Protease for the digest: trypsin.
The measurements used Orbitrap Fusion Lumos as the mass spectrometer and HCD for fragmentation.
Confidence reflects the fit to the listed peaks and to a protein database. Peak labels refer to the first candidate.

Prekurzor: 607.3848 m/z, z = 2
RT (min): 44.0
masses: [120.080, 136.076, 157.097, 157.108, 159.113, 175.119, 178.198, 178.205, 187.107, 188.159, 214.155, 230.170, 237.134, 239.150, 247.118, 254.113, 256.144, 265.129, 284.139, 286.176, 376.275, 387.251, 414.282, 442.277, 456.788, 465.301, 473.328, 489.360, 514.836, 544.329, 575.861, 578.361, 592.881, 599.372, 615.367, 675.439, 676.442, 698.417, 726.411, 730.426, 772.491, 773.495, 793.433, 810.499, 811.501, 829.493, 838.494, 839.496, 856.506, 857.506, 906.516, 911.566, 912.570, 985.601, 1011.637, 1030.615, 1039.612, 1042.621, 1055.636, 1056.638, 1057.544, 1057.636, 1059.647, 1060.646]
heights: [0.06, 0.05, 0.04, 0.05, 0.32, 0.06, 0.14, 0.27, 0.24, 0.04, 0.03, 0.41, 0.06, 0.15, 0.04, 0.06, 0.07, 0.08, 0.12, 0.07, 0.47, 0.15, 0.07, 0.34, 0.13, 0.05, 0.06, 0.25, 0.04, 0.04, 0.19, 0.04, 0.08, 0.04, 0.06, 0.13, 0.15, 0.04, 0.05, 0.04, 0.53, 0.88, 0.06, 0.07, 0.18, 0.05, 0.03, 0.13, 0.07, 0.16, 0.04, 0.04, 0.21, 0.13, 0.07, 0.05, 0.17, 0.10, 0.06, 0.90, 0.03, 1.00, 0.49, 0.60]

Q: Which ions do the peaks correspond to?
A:
- a2, 159.11
- b2, 187.11
- intact tag, 230.17
- b3, 286.18
- y1, 376.28
- a4, 414.28
- b4, 442.28
- y2, 489.36
- y3, 675.44
- y4, 772.49
- a7, 810.50
- b7, 838.49
- y5-NH3, 911.57

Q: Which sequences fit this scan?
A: SVVRPWIK[TMT6plex], almost certain, 99%

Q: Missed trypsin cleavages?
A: Zero missed sites.

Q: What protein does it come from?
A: Histidine ammonia-lyase (Hal, P35492), residues 585 to 592.

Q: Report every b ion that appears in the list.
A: b2, b3, b4 and b7.